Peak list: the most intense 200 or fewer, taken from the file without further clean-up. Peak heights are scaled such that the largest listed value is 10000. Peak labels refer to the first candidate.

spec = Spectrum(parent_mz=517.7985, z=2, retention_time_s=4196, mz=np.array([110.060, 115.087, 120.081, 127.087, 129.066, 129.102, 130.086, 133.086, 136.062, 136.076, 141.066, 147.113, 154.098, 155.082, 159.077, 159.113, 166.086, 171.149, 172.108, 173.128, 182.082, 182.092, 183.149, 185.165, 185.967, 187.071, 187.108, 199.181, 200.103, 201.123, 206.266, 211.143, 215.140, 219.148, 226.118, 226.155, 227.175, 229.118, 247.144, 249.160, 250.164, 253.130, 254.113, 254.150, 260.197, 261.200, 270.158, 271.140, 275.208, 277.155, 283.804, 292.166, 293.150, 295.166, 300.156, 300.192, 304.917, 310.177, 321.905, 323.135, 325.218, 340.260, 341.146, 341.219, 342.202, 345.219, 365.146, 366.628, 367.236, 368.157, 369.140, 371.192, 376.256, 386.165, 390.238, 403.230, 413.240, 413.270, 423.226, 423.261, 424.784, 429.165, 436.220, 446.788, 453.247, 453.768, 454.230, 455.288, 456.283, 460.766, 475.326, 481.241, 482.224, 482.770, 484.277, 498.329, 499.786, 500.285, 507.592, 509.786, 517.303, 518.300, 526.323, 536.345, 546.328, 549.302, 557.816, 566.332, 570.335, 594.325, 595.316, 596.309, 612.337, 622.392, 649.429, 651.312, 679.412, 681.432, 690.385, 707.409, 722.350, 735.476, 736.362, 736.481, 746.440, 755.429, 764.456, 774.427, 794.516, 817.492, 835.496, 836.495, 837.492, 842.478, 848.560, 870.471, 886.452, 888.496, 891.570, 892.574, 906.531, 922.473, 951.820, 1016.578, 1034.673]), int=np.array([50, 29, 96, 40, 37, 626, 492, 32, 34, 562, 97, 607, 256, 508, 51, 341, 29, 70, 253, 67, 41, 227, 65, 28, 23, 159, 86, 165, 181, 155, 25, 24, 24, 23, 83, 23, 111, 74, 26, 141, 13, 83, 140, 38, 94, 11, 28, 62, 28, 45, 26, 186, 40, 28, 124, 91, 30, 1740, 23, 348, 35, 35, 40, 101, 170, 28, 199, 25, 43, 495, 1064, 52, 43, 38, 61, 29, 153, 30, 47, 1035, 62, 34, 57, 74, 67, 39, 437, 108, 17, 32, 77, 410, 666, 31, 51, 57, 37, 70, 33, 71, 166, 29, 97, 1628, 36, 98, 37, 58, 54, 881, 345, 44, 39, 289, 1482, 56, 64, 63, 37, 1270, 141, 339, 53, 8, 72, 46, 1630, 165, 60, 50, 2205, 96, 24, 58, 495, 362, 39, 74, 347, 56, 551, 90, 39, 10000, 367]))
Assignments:
* 147.113 = y(1) +K
* 310.177 = y(2) +Y
* 423.261 = y(3) +L
* 536.345 = y(4) +L
* 649.429 = y(5) +I
* 325.218 = y(5) 2+
* 764.456 = y(6) +D
* 835.496 = y(7) +A
* 906.531 = y(8) +A
* 453.768 = y(8) 2+
* 200.103 = b(2) +QA
* 271.140 = b(3) +A
* 386.165 = b(4) +D
* 612.337 = b(6) +IL
* 129.102 = y(1)-H2O
* 130.086 = y(1)-NH3
* 292.166 = y(2)-H2O
* 293.150 = y(2)-NH3
* 746.440 = y(6)-H2O
* 182.092 = b(2)-H2O
* 253.130 = b(3)-H2O
* 254.113 = b(3)-NH3
* 368.157 = b(4)-H2O
* 369.140 = b(4)-NH3
* 481.241 = b(5)-H2O
* 482.224 = b(5)-NH3
* 594.325 = b(6)-H2O
* 707.409 = b(7)-H2O
* 870.471 = b(8)-H2O
* 172.108 = a(2)
* 159.077 = AD-CO internal
* 187.071 = AD internal
* 199.181 = IL-CO internal
* 201.123 = DI-CO internal
* 227.175 = IL internal
* 229.118 = DI internal
* 249.160 = LY-CO internal
* 277.155 = LY internal
* 300.156 = ADI internal
* 340.260 = ILL internal
* 342.202 = DIL internal
* 371.192 = AADI internal
* 390.238 = LLY internal
* 413.240 = ADIL internal
* 455.288 = DILL internal
* 136.076 = imm Y
* 250.164 = LY-CO internal isotope
* 836.495 = y(7) isotope
* 837.492 = y(7) 2nd isotope
Proposed peptide: QAADILLYK
Conf.: firm
Competing matches: none in contention
Modified residues: none
Precursor mass error: +1.6 ppm
Cleavages seen: 8 of 8
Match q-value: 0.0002
Precursor neutral mass: 1033.582 Da
Order not fixed by the main ion series: none
Likely interfering peptide: SVLLFVTKK, charge 2, m/z 517.83; its peaks: b(2) 187.108, y(2) 275.208, b(3) 300.192, y(3) 376.256, y(4) 475.326, y(5) 622.392, y(6) 735.476, y(7) 848.560

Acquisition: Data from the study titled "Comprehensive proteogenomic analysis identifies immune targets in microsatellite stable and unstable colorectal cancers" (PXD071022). Derived from Homo sapiens. Sample details: material: primary tumor tissue (colon); clinical group: colorectal adenocarcinoma; extract: HLA class I peptides (W6/32 immunoprecipitation). Protease digestion: not performed. Instrument | Orbitrap Ascend.